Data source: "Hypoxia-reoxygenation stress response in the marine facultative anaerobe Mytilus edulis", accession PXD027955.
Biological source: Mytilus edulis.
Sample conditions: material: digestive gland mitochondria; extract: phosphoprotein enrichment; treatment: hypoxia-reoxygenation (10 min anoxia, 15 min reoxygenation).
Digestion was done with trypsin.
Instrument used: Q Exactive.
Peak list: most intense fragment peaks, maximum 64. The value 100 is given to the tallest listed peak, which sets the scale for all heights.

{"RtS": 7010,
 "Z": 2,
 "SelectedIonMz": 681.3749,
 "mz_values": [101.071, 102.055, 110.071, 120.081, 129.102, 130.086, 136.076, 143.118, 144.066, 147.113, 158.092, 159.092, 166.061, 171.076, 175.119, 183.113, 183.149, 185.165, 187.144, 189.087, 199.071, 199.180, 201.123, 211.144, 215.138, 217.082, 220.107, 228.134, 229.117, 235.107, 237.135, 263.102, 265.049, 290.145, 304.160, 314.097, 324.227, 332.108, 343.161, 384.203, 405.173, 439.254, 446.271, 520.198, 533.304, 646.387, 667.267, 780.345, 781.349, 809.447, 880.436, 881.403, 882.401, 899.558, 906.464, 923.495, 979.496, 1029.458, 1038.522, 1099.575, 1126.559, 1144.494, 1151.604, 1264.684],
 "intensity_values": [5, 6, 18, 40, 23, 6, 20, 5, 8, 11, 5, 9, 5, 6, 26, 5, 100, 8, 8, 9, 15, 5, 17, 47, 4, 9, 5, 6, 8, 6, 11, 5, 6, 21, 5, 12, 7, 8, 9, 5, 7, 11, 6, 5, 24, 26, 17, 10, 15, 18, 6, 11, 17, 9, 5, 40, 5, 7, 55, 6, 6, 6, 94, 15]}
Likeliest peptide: PILDNYISALSR
Certainty: confident, 99%
Lower-ranked matches: none in contention
Chemical formula: C61H100N16O19; Error: +0.1 ppm; Bond coverage: 9 of 11; Source protein: PXN (MEDL_15330, A0A8S3R120); Protein positions: 313-324; Taxon: Mytilus edulis; Order not fixed by the main ion series: A9-S11
Interpreted peaks:
m/z 183.149: a2
m/z 1151.604: y10
m/z 1038.522: y9
m/z 211.144: b2
m/z 923.495: y8
m/z 175.119: y1
m/z 646.387: y6
m/z 533.304: y5
m/z 136.076: Imm-Y
m/z 809.447: y7
m/z 201.123: internal-IS
m/z 1264.684: y11
m/z 439.254: b4
m/z 343.161: internal-LDN
m/z 229.117: internal-LD
m/z 324.227: b3
m/z 446.271: y4
m/z 158.092: y1-NH3
m/z 183.113: internal-IS-H2O
m/z 906.464: y8-NH3